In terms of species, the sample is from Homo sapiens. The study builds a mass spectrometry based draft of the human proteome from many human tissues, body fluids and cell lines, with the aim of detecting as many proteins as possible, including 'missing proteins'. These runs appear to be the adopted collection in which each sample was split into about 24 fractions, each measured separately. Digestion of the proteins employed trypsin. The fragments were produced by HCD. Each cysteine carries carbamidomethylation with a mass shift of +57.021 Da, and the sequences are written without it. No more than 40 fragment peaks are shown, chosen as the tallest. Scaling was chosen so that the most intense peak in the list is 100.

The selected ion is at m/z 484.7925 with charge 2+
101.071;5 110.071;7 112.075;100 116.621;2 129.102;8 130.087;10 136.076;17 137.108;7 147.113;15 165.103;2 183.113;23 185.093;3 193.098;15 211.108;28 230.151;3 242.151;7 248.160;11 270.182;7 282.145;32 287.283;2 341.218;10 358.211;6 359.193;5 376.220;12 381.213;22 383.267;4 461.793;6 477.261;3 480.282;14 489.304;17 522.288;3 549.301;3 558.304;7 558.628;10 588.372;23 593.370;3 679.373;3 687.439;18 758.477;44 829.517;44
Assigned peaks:
imm(Q)	101.071
a_1	112.075
y_1-H2O	129.102
y_1-NH3	130.087
y_1	147.113
a_2	183.113
b_2-H2O	193.098
b_2	211.108
y_2-H2O	230.151
int LQ	242.151
y_2	248.160
int AVV	270.182
b_3	282.145
int VLQ	341.218
y_3-H2O	358.211
y_3-NH3	359.193
y_3	376.220
b_4	381.213
int AVVL	383.267
b_5	480.282
y_4	489.304
y_5	588.372
b_6	593.370
y_6	687.439
y_7	758.477
y_8	829.517
Proposed peptide: [Acetyl]-PAAVVLQTK (high)
Modifications: acetylation on the N-terminus | Backbone bonds with an ion: 8 of 8 | Protein: Neutral alpha-glucosidase AB (GANAB, Q14697) | Protein positions: 900-908 | Species: Homo sapiens | Precursor neutral mass: 967.570 Da | Residues whose order the peaks leave open: none